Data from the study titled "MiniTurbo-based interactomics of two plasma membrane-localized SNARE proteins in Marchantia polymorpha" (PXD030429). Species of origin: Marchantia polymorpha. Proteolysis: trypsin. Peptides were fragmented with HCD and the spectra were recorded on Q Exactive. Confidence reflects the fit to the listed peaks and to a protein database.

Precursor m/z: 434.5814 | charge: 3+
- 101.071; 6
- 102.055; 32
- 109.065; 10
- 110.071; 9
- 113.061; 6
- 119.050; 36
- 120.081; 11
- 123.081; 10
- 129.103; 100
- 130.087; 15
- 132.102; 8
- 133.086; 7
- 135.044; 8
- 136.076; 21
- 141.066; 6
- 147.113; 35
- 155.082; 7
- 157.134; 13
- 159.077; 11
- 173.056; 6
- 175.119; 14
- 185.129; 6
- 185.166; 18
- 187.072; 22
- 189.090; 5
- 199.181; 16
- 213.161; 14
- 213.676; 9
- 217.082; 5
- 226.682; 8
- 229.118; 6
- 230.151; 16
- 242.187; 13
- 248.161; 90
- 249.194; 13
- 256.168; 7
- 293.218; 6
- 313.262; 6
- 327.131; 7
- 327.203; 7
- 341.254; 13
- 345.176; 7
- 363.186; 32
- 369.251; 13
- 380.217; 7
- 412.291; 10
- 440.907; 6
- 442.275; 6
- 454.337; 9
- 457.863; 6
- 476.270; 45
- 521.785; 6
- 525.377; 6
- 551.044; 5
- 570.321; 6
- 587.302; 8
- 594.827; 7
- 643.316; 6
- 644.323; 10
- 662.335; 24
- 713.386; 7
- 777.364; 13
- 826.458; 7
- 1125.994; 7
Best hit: LKVLADGELDTK (high)
Elemental formula: C57H100N14O20 | Precursor mass error: -1.1 ppm | Explained intensity: 55% | Cleavages seen: 10 of 11 | Protein match: Large ribosomal subunit protein uL15/eL18 domain-containing protein (AXG93_1864s1060, A0A176WPF5)
Explained peaks: 147.11 y1 +K, 248.16 y2 +T, 363.19 y3 +D, 476.27 y4 +L, 662.34 y6 +GE, 777.36 y7 +D, 594.83 y11++, 242.19 b2 +LK, 341.25 b3 +V, 454.34 b4 +L, 525.38 b5 +A, 826.46 b8 +DGE, 129.10 y1-H2O, 130.09 y1-NH3, 230.15 y2-H2O, 345.18 y3-H2O, 587.30 y5-H2O, 644.32 y6-H2O, 313.26 a3, 412.29 int. KVLA, 102.06 Imm-E